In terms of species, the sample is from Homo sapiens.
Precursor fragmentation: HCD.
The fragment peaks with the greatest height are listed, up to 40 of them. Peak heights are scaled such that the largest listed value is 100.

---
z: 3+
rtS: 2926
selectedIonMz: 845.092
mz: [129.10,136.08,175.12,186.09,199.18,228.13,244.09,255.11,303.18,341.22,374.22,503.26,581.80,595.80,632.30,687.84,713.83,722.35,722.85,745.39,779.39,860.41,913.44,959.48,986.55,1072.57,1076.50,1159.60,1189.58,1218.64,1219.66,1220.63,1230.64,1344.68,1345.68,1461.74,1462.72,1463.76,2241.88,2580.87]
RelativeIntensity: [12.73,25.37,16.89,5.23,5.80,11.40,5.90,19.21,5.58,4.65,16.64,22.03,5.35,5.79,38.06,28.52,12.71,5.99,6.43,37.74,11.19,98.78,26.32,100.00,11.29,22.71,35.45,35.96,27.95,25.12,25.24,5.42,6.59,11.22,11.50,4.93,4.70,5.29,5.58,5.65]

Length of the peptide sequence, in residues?
Length: 22 residues.

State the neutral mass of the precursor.
The m/z less the proton mass (1.00728), all multiplied by 3, is 2532.254 Da.

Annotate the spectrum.
y1 +R 175.12
y2 +Q 303.18
y3 +A 374.22
y4 +E 503.26
y5 +E 632.30
y6 +I 745.39
y7 +D 860.41
y8 +V 959.48
y9 +L 1072.57
y10 +S 1159.60
y11 +A 1230.64
y12 +N 1344.68
b8 913.44
b9 +Y 1076.50
b10 +I 1189.58
b12++ +NA 687.84
b13-H2O++ 722.35
b13-NH3++ 722.85
b14-NH3++ 779.39
int NA 186.09
int IN 228.13
int EN 244.09
Imm-Y 136.08
y12 M+1 1345.68

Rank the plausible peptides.
1. KLQNAENDYINASLVDIEEAQR [99%]

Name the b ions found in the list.
b8, b9, b10 and b12.